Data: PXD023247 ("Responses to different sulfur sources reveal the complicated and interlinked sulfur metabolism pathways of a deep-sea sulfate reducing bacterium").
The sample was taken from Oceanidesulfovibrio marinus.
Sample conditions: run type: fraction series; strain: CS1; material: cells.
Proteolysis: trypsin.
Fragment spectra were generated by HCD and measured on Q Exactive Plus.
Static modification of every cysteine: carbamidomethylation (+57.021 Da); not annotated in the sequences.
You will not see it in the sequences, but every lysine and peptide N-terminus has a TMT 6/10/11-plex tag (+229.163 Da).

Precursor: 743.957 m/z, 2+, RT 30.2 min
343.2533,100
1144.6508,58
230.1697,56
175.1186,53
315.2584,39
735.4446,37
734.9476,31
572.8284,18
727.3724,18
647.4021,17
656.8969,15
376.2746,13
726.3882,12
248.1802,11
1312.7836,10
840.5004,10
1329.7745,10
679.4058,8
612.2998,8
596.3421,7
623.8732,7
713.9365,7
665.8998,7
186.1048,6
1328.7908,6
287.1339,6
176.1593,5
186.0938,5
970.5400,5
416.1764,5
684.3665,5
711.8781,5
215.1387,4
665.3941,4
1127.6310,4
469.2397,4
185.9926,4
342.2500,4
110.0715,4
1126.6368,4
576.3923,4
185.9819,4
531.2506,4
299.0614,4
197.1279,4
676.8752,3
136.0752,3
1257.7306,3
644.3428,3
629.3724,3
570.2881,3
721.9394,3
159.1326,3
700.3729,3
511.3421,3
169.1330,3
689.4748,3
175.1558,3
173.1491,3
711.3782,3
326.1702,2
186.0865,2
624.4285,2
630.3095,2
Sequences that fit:
* LPALTDKDR [high, 95%]
Elemental formula: C60[13C]8H117N15[15N]2O19 | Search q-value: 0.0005 | Neutral mass: 1485.899 Da
Interpreted peaks:
* 175.12 = y1
* 197.13 = int. LT-H2O
* 215.14 = int. LT
* 230.17 = tag ion
* 315.26 = a1
* 343.25 = b1
* 511.34 = b3
* 572.83 = y8++
* 624.43 = b4
* 647.40 = y3
* 656.90 = b8++
* 734.95 = parent-H2O++
* 735.44 = parent-NH3++
* 840.50 = b6
* 1126.64 = y8-H2O
* 1127.63 = y8-NH3
* 1144.65 = y8
* 1312.78 = b8